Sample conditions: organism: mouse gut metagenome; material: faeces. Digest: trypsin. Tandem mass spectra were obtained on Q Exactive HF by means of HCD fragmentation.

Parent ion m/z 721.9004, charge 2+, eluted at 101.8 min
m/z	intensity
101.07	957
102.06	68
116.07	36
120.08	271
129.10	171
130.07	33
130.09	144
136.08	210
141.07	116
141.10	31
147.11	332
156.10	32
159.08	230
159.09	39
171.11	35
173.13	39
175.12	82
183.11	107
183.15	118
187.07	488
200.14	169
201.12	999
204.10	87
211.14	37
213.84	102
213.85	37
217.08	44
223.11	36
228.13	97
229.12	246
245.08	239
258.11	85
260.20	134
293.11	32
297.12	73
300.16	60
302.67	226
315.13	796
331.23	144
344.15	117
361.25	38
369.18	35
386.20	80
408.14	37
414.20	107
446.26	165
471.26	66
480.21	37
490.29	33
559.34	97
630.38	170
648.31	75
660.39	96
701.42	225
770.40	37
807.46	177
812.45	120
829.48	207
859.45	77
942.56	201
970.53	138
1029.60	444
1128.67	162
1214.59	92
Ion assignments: 101.07 = Imm-Q, 102.06 = Imm-E, 129.10 = y1-H2O, 130.09 = y1-NH3, 147.11 = y1, 159.08 = a2, 173.13 = internal-SL-CO, 183.11 = internal-SL-H2O, 187.07 = b2, 200.14 = internal-QV-CO, 201.12 = internal-SL, 228.13 = internal-QV, 229.12 = internal-LD, 258.11 = internal-EQ, 260.20 = y2, 297.12 = b3-H2O, 300.16 = internal-ALD, 315.13 = b3, 331.23 = y3, 386.20 = a4, 414.20 = b4, 446.26 = y4, 559.34 = y5, 630.38 = y6, 701.42 = y7, 812.45 = y8-NH3, 829.48 = y8, 942.56 = y9, 1029.60 = y10, 1128.67 = y11
Best match: GEQVSLQAALDALK (prob. 0.99)
Modifications: none; Molecular formula: C62H107N17O22; Calculated mass: 1441.7777 Da; Matched intensity: 72%; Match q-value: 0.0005; Stretches of unproven order: G1-E2